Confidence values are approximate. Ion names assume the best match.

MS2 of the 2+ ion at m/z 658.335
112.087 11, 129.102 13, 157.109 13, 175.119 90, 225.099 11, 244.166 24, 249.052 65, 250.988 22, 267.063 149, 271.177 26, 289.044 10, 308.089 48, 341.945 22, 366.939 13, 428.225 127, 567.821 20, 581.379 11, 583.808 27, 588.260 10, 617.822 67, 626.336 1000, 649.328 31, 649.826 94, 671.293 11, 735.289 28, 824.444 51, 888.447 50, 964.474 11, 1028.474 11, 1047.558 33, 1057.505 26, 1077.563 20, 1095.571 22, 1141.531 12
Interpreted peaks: 112.087 is R-NH3 immonium, 157.109 is y1-H2O, 175.119 is y1, 271.177 is y2-NH3, 428.225 is b4, 581.379 is y5, 588.260 is b5, 626.336 is p-CH4SO^2, 649.328 is p-H2O^2, 649.826 is p-NH3^2, 671.293 is b6-CH4SO, 735.289 is b6, 824.444 is y7-CH4SO, 888.447 is y7, 964.474 is b9-CH4SO, 1028.474 is b9, 1095.571 is y10-CH4SO, 1141.531 is b10
Proposed peptide: RVGDC[Carbamidomethyl]M[Oxidation]PPVLR [99%]
Calculated monoisotopic mass: 1314.6537 Da
Bonds covered: 5 of 10
Neutral mass: 1314.655 Da

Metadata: Recorded for this sample: organism: Ixodes scapularis; material: saliva. Digestion: trypsin. The experiment used Q Exactive as its mass spectrometer.